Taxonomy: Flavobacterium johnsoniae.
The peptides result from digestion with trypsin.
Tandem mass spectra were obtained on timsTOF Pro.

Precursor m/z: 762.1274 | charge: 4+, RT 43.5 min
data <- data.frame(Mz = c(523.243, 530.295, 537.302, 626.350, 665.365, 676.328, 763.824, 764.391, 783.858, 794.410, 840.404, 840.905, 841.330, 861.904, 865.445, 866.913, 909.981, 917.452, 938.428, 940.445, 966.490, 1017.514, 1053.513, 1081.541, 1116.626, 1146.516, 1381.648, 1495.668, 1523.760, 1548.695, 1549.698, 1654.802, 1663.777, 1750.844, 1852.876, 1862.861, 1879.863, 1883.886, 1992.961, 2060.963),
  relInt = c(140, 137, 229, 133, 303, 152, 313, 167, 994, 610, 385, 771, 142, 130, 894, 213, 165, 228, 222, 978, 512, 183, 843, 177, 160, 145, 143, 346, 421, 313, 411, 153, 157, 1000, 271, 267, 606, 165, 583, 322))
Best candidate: EGLVLTNHHC(cam)GYNAIAELSTAEQNYLK [0.90]
Molecular formula: C132H205N37O44S | Calculated mass: 3044.4662 Da | Matched intensity: 72% | Cleavages seen: 12 of 26
Labelled peaks:
mz,ion
537.302,y4
665.365,y5
783.858,b14++
794.410,y6
840.404,b15++
840.905,b15++ 13C
865.445,y7
866.913,b16-H2O++
940.445,b17++
966.490,y8
1053.513,y9
1381.648,b12
1495.668,b13
1548.695,b14-H2O
1549.698,b14-NH3
1750.844,b16
1862.861,b17-NH3
1879.863,b17
1992.961,b18